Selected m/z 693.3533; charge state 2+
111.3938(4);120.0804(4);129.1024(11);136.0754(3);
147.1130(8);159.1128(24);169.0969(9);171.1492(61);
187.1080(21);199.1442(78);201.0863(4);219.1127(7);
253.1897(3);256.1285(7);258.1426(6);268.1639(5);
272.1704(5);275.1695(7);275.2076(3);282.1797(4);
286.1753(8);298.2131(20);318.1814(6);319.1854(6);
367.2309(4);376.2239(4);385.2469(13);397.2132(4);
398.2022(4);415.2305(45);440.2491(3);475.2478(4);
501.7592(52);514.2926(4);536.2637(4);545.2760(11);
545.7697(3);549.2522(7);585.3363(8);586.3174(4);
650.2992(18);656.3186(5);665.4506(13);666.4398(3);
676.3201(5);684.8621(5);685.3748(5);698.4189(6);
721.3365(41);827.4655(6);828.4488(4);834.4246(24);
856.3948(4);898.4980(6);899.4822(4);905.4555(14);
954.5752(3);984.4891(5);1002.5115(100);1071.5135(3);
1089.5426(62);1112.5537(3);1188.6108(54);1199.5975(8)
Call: SVGDEAEIAVPNGK
Probability: 99%
Mods: none
Elemental formula: C58H96N16O23
Calculated monoisotopic mass: 1384.6834 Da
Error: +6.2 ppm
Matched intensity: 19%
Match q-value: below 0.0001
Organism: Cellulophaga lytica
Order not shown by the fragments: S1-V2, G3-E5, N12-G13
Ion assignments: y1+ (147.1130); y3+ (318.1814); y4+ (415.2305); y5+ (514.2926); y6+ (585.3363); y7+ (698.4189); y8+ (827.4655); y9+ (898.4980); y12+ (1199.5975); b2+ (187.1080); y1-H2O+ (129.1024); y4-NH3+ (398.2022); b2-H2O+ (169.0969); a2+ (159.1128)
Probable co-eluting peptide: VVVSPAIATSDAEK/2 at m/z 693.88, with b2+ (199.1442); b3+ (298.2131); b4+ (385.2469); y5+ (549.2522); y6+ (650.2992); y7+ (721.3365); y8+ (834.4246); y9+ (905.4555); y10+ (1002.5115); y11+ (1089.5426); y12+ (1188.6108)

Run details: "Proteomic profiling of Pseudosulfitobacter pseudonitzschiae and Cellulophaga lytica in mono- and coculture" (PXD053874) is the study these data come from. Species listed for the study: Cellulophaga lytica and Pseudosulfitobacter pseudonitzschiae. Experimental condition: material: cells from agar colonies; medium: RMAR agar (1.2% agar). Protease used: trypsin. Measured on Orbitrap Exploris 480 (HCD).